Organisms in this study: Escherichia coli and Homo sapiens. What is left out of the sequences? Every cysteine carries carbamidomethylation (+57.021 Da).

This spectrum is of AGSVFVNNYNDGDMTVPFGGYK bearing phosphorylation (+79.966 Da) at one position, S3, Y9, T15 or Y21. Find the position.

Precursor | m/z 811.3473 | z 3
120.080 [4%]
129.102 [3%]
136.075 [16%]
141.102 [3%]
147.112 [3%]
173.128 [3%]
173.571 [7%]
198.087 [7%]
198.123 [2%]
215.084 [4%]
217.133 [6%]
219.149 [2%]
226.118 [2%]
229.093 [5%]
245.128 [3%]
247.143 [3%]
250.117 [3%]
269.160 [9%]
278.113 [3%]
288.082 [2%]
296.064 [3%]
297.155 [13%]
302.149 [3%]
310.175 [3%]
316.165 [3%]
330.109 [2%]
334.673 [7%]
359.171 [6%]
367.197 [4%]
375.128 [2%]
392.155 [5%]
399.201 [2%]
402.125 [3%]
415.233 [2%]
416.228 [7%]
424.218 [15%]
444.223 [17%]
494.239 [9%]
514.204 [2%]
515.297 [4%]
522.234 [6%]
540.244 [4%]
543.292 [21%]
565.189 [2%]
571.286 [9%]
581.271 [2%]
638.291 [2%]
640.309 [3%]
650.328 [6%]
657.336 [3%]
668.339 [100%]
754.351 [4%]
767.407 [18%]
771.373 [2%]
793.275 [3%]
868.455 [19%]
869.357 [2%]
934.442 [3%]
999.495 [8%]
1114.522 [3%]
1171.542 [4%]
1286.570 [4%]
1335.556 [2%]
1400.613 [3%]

With the modification on S3 there is a fit to b3+ at 296.064 and b8+ at 869.357; with it on Y9 there is not. Fits S3, not T15: y8+ at 868.455, y9+ at 999.495 and y11+ at 1171.542. S3 fits y6+ at 668.339, y7+ at 767.407 and y8+ at 868.455; the alternative, Y21, fails to. S3 is the modified position, so the peptide reads AGS[+79.9663]VFVNNYNDGDMTVPFGGYK.

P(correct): 99%
Peak labels: {"imm F": 120.080, "y1-H2O+": 129.102, "imm Y": 136.075, "y1+": 147.112, "b3-H3PO4+": 198.087, "internal-PF-CO": 217.133, "internal-VF-CO": 219.149, "internal-NN": 229.093, "internal-PF": 245.128, "internal-VF": 247.143, "internal-NY-CO": 250.117, "internal-NY": 278.113, "internal-DGD": 288.082, "b3+": 296.064, "b4-H3PO4+": 297.155, "internal-PFG": 302.149, "y2+": 310.175, "y6++": 334.673, "internal-PFGG": 359.171, "y3+": 367.197, "internal-NNY": 392.155, "internal-NDGD": 402.125, "y4+": 424.218, "b5-H3PO4+": 444.223, "internal-PFGGY": 522.234, "b6-H3PO4+": 543.292, "y5+": 571.286, "b7-H3PO4+": 657.336, "y6+": 668.339, "y7+": 767.407, "b8-H3PO4+": 771.373, "y8+": 868.455, "b8+": 869.357, "b9-H3PO4+": 934.442, "y9+": 999.495, "y10+": 1114.522, "y11+": 1171.542, "y12+": 1286.570, "b13-H3PO4+": 1335.556, "y13+": 1400.613}